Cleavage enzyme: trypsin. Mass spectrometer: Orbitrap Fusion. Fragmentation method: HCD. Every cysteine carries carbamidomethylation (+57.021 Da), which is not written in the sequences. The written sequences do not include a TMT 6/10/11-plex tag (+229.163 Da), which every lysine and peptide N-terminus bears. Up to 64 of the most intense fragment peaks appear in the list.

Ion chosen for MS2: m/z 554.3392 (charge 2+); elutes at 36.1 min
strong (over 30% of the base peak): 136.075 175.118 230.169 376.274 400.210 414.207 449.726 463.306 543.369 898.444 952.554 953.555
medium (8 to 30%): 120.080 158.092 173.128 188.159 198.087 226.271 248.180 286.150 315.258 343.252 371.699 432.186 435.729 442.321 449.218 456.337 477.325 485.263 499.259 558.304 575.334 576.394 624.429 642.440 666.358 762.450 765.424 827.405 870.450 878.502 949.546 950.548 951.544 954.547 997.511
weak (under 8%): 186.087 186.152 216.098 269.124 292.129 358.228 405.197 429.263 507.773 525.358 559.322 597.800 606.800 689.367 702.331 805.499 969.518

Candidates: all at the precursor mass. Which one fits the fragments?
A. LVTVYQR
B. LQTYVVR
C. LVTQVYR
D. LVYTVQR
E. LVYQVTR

Option: A; peptide: LVTVYQR. How many b and y ions match? 8 for A, 3 for B, 6 for C, 6 for D and 5 for E.

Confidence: 99%
Assignments: 136.075 = imm. Y, 158.092 = y1-NH3, 175.118 = y1, 230.169 = tag ion, 286.150 = y2-NH3, 315.258 = a1, 343.252 = b1, 442.321 = b2, 525.358 = b3-H2O, 543.369 = b3, 624.429 = b4-H2O, 642.440 = b4, 666.358 = y5, 765.424 = y6, 805.499 = b5